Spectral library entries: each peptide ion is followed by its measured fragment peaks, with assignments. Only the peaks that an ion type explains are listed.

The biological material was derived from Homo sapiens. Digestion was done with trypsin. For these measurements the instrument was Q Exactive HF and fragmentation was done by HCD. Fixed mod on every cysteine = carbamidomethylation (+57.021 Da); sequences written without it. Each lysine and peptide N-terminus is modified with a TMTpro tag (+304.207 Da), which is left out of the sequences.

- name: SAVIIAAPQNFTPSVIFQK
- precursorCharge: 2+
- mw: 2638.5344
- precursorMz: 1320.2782
• 226.119=5 (internal PQ)
• 284.160=2 (internal PSV)
• 305.215=7 (cleaved tag)
• 340.162=5 (internal PQN)
• 364.252=2 (a(1)+)
• 392.247=17 (b(1)+)
• 397.245=2 (internal PSVI)
• 435.289=4 (a(2)+)
• 445.273=3 (b(2)-H2O+)
• 451.321=29 (y(1)+)
• 463.284=35 (b(2)+)
• 487.230=4 (internal PQNF)
• 534.358=12 (a(3)+)
• 562.353=97 (b(3)+)
• 579.379=18 (y(2)+)
• 588.278=6 (internal PQNFT)
• 647.442=8 (a(4)+)
• 672.372=2 (internal PSVIFQ)
• 675.437=100 (b(4)+)
• 726.448=40 (y(3)+)
• 760.527=6 (a(5)+)
• 788.522=72 (b(5)+)
• 831.564=2 (a(6)+)
• 839.533=22 (y(4)+)
• 859.559=81 (b(6)+)
• 902.601=2 (a(7)+)
• 930.596=64 (b(7)+)
• 938.602=6 (y(5)+)
• 1025.635=3 (y(6)+)
• 1104.679=2 (y(7)-H2O+)
• 1105.665=2 (y(7)-NH3+)
• 1122.687=53 (y(7)+)
• 1155.702=2 (b(9)+)
• 1223.735=12 (y(8)+)
• 1269.748=2 (b(10)+)
• 1370.806=5 (y(9)+)
• 1416.822=3 (b(11)+)
• 1484.847=5 (y(10)+)
• 1517.870=3 (b(12)+)
• 1692.937=4 (y(12)-NH3+)
• 1709.958=21 (y(12)+)
• 1780.994=5 (y(13)+)
• 1852.037=3 (y(14)+)
$$$$
ID confidence: 99%

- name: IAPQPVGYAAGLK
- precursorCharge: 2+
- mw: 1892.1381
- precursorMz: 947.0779
• 169.134=5 (internal PV-CO)
• 197.129=4 (internal PV)
• 226.119=14 (internal PQ)
• 254.150=4 (internal PVG)
• 305.214=27 (cleaved tag)
• 325.188=3 (internal QPV)
• 390.303=31 (a(1)+)
• 417.213=4 (internal PVGY)
• 418.299=99 (b(1)+)
• 422.241=6 (internal PQPV)
• 451.320=42 (y(1)+)
• 461.341=4 (a(2)+)
• 488.251=4 (internal PVGYA)
• 489.336=100 (b(2)+)
• 559.289=5 (internal PVGYAA)
• 564.404=8 (y(2)+)
• 586.387=4 (b(3)+)
• 590.359=4 (y(9)++)
• 603.417=6 (y(3)-H2O+)
• 621.426=39 (y(3)+)
• 642.326=4 (internal PQPVGY)
• 686.453=11 (a(4)+)
• 692.463=35 (y(4)+)
• 714.448=44 (b(4)+)
• 763.500=27 (y(5)+)
• 882.577=4 (a(6)+)
• 910.566=14 (b(6)+)
• 926.569=10 (y(6)+)
• 967.591=6 (b(7)+)
• 983.586=29 (y(7)+)
• 1082.651=4 (y(8)+)
• 1102.653=3 (a(8)+)
• 1130.646=4 (b(8)+)
• 1179.706=50 (y(9)+)
• 1201.683=7 (b(9)+)
• 1272.728=4 (b(10)+)
• 1290.746=5 (y(10)-NH3+)
• 1404.819=21 (y(11)+)
• 1475.851=11 (y(12)+)
$$$$
ID confidence: 99%

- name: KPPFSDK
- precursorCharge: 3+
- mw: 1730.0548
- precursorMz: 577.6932
• 120.081=6 (immonium F)
• 305.215=34 (cleaved tag)
• 369.262=32 (b(1)++)
• 449.253=4 (y(5)++)
• 451.321=41 (y(1)+)
• 497.781=22 (y(6)++)
• 544.242=12 (internal PPFSD)
• 566.347=8 (y(2)+)
• 640.880=7 (b(6)++)
• 653.380=21 (y(3)+)
• 709.523=6 (a(1)+)
• 737.518=30 (b(1)+)
• 800.450=6 (y(4)+)
• 897.500=19 (y(5)+)
• 976.546=5 (y(6)-H2O+)
• 994.556=100 (y(6)+)
$$$$
ID confidence: 99%